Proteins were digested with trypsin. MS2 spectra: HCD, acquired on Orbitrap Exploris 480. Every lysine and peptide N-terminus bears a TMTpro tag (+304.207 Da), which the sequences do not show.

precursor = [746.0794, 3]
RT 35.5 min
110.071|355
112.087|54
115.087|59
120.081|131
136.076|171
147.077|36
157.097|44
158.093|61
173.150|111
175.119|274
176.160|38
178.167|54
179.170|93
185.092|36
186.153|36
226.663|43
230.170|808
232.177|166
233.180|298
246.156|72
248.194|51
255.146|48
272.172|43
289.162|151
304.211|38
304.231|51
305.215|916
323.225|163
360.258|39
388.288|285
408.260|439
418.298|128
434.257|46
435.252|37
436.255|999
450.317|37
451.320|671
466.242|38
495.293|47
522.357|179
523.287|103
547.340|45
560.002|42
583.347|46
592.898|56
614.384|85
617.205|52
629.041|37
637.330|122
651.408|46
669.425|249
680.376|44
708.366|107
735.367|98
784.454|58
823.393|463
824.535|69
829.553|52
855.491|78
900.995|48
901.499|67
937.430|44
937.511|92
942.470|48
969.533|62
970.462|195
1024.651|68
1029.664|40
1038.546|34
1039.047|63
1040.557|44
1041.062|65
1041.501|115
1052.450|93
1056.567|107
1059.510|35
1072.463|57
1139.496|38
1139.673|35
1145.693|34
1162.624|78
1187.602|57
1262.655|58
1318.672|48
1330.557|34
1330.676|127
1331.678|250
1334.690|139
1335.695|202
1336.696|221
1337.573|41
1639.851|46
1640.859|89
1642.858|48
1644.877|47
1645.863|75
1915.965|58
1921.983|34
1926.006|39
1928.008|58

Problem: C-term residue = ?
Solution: Residue: lysine (K).

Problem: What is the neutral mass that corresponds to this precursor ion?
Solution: 2235.216 Da, obtained as 3 × (m/z − 1.00728).

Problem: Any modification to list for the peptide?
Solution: No, there is none to report.

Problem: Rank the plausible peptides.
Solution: MPSDSDDSLTKK
Assignment confidence: near certain
Competing matches: -

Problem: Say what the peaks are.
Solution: 451.32 y1, 592.90 y5++, 901.00 y11++, 436.26 b1, 735.37 b4, 937.43 b6, 1052.45 b7, 1139.50 b8, 408.26 a1, 617.21 int. PSDSDD, 305.22 whole tag, 901.50 y11++ isotope